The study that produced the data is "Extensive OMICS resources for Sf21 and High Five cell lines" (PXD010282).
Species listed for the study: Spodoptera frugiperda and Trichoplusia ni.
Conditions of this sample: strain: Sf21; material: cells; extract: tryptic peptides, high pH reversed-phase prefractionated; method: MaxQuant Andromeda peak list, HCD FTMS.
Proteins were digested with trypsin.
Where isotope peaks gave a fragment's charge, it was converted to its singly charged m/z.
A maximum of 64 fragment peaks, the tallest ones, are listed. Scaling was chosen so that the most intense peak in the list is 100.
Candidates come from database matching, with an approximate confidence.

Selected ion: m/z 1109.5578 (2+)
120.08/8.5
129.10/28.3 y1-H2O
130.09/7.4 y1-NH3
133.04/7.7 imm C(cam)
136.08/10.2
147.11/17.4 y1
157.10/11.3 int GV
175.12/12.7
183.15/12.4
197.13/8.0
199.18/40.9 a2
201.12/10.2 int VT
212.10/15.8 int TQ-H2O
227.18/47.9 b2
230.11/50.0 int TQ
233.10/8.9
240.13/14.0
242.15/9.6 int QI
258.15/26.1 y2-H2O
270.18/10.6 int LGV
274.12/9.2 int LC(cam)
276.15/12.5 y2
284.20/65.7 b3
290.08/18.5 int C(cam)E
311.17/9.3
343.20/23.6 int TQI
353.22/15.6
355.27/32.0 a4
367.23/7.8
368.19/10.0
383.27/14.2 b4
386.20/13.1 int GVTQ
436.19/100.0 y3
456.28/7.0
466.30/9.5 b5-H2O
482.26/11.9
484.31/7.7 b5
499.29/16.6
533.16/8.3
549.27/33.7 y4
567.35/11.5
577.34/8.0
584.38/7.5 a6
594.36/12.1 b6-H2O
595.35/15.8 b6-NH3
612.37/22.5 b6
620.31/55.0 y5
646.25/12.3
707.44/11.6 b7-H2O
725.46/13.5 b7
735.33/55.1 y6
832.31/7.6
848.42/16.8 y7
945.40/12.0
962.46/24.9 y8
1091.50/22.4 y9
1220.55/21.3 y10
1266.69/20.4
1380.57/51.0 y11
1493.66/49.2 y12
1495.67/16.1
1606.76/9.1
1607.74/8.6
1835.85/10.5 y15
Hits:
1. LLGVTQILC(cam)EENIDAIC(cam)EK (very strong, 99%)
Modifications: carbamidomethylation on C9 and carbamidomethylation on C17
Molecular formula: C94H160N24O33S2
Mass error: -0.5 ppm
Bonds covered: 17 of 18
Neutral mass: 2217.101 Da
Residues whose order the peaks leave open: none